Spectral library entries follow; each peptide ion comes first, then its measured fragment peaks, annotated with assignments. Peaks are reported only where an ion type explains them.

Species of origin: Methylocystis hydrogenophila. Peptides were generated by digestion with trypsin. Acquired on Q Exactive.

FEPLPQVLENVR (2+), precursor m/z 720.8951
{120.081, 218} immonium F
{175.119, 34} y1
{183.149, 379} PL-CO internal
{198.123, 25} PQ-CO internal
{211.144, 198} PL internal
{226.119, 136} PQ internal
{249.123, 234} a2
{277.118, 275} b2
{325.187, 53} PQV internal
{374.171, 113} b3
{388.230, 31} y3
{420.242, 17} y7-H2O(2+)
{459.259, 33} a4
{469.259, 72} y8-NH3(2+)
{477.772, 859} y8(2+)
{487.256, 34} b4
{517.273, 49} y4
{534.316, 42} y9(2+)
{582.840, 77} y10(2+)
{630.357, 109} y5
{729.426, 170} y6
{857.484, 61} y7
{954.536, 999} y8
{1067.624, 55} y9
{1164.673, 319} y10
Posterior probability: 99%

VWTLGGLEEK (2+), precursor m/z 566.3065
{84.045, 55} immonium E-H2O
{84.081, 75} immonium K-NH3
{86.097, 435} immonium L/I
{129.102, 94} y1-H2O
{147.113, 104} y1
{159.092, 253} immonium W
{228.134, 72} LGG internal
{258.162, 478} a2
{276.155, 113} y2
{286.155, 457} b2
{288.134, 49} WT internal
{369.193, 95} b3-H2O
{387.199, 137} b3
{405.198, 98} y3
{414.726, 81} y8-H2O(2+)
{507.766, 52} y9-H2O(2+)
{508.263, 65} y9-NH3(2+)
{575.302, 87} y5
{632.325, 550} y6
{745.409, 354} y7
{828.445, 55} y8-H2O
{846.457, 999} y8
{1032.536, 112} y9
Posterior probability: 99%

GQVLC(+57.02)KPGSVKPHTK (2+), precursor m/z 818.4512
{129.102, 136} y1-H2O
{169.061, 73} b2-NH3
{186.087, 523} b2
{235.120, 104} PH internal
{248.161, 38} y2
{274.122, 132} LC(+57.02) internal
{285.156, 511} b3
{289.133, 323} C(+57.02)K internal
{398.241, 186} b4
{402.215, 67} LC(+57.02)K internal
{464.264, 90} y4-H2O
{469.280, 39} PGSVK internal
{482.273, 524} y4
{501.287, 36} VLC(+57.02)K internal
{539.824, 30} y10(2+)
{558.273, 160} b5
{610.368, 82} y5
{619.841, 79} y11(2+)
{676.385, 154} y12(2+)
{686.366, 39} b6
{694.879, 111} b13(2+)
{725.913, 113} y13(2+)
{745.406, 78} b14(2+)
{809.449, 278} p-H2O(2+)
{853.490, 67} y8
{932.527, 121} y9-H2O
{950.542, 999} y9
{1078.636, 143} y10
{1154.639, 174} b11
{1238.669, 249} y11
{1351.751, 127} y12
Posterior probability: 99%